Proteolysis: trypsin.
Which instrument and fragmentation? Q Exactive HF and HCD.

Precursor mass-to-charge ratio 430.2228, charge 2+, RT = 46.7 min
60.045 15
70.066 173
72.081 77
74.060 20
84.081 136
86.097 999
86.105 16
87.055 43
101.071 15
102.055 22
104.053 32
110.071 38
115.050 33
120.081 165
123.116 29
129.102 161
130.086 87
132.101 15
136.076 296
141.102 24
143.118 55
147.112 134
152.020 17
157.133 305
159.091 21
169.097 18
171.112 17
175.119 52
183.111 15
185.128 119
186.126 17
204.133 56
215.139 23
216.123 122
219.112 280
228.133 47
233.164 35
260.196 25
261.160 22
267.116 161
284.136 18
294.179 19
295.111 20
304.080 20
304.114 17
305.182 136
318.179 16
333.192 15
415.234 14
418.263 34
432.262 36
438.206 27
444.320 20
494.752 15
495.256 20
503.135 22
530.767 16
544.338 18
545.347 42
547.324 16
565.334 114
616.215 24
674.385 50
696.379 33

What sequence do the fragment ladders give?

With a charge of 2+, the precursor at m/z 430.2228 amounts to 858.431 Da as a neutral molecule.

For the y series, read from the C-terminus and start from water plus a proton (19.018):
y1 147.112: +128.094 = K
y2 204.133: +57.021 = G
y3 305.182: +101.049 = T
y4 418.263: +113.081 = L/I
y5 565.334: +147.071 = F
y6 696.379: +131.045 = M
Taking the last y ion from MH+ leaves 163.06 = Y

Result: YMFLTGK, 858.431 Da (calculated). The steps do not tell L from I, so the letters chosen there are not shown by the ladders.

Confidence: 0.99
Annotated peaks: Imm-T 74.060, Imm-K-NH3 84.081, Imm-L/I 86.097, Imm-M 104.053, Imm-F 120.081, y1-H2O 129.102, y1-NH3 130.086, Imm-Y 136.076, y1 147.112, y2 204.133, int. LT 215.139, int. FL-CO 233.164, int. FL 261.160, a2 267.116, b2 295.111, y3 305.182, y4 418.263, y5-H2O 547.324, y5 565.334, y6 696.379